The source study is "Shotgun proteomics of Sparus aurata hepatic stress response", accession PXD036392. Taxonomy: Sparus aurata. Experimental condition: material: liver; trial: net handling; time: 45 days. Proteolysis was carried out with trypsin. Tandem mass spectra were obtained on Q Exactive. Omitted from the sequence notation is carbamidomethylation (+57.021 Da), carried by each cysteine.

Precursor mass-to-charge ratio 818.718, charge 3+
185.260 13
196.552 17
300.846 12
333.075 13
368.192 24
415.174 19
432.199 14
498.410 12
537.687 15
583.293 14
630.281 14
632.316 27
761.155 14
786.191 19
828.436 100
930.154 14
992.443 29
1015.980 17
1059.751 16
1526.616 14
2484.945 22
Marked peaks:
y3: 432.199
y5: 632.316
y7: 828.436
b9: 992.443
y3-NH3: 415.174
Shortlist:
* THFSGVSFEYEGDAVPVLSPCR - 0.60